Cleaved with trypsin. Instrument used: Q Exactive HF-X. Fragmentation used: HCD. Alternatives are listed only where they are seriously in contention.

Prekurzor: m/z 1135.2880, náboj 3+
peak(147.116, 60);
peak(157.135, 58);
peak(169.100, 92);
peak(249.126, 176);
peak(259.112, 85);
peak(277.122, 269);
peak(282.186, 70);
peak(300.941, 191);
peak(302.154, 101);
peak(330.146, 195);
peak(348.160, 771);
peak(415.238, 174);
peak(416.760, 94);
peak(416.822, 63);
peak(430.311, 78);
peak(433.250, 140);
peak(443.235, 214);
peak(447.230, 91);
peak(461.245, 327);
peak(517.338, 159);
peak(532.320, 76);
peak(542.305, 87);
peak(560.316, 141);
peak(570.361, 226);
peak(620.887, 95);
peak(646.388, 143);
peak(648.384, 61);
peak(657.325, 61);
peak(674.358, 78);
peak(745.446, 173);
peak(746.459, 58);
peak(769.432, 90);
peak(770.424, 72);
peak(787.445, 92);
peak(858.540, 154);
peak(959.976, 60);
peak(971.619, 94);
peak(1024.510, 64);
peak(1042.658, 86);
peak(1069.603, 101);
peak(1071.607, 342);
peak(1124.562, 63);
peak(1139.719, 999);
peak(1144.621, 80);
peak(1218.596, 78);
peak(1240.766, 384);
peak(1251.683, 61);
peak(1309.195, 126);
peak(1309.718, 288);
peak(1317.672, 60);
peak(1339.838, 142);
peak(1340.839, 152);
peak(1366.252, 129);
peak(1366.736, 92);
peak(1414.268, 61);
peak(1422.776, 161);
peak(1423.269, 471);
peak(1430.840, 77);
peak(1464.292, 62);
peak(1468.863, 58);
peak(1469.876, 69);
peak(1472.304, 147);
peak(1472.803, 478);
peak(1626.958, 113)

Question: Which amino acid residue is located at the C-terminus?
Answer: Lysine (K).

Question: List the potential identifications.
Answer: EFAIVNLDTLNRFEDGTEVTPALLVESGIIK
ID confidence: 0.99

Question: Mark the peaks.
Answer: 1139.72 = y11, 348.16 = b3, 1472.80 = y27++ iso1, 1423.27 = y26++ iso1, 1240.77 = y12, 461.25 = b4, 277.12 = b2, 570.36 = y11++, 443.24 = b4-H2O, 330.15 = b3-H2O, 249.13 = a2, 745.45 = y7, 1422.78 = y26++, 517.34 = y5, 858.54 = y8, 1340.84 = y13 iso1, 1472.30 = y27++, 646.39 = y6, 1339.84 = y13, 560.32 = b5, 433.25 = a4, 1309.20 = y24++, 1626.96 = y16, 620.89 = y12++, 971.62 = y9, 787.45 = b7, 169.10 = int PA, 769.43 = b7-H2O, 542.31 = b5-H2O, 1042.66 = y10, 259.11 = b2-H2O, 1144.62 = y21++, 430.31 = y4, 674.36 = b6, 532.32 = a5, 770.42 = b7-NH3, 282.19 = int PAL, 1469.88 = y14 iso1, 1024.51 = b18-NH3++, 1124.56 = b20-NH3++, 657.33 = b6-NH3, 1251.68 = y23++, 1414.27 = y26-NH3++, 959.98 = b17-NH3++, 147.12 = y1, 1468.86 = y14

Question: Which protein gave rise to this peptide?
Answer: Large ribosomal subunit protein uL15 (rplO, A0AAW9K873, Carnobacterium maltaromaticum), residues 73 to 103.

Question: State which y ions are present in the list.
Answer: y1, y4, y5, y6, y7, y8, y9, y10, y11, y12, y13, y14, y16, y21, y23, y24, y26 and y27.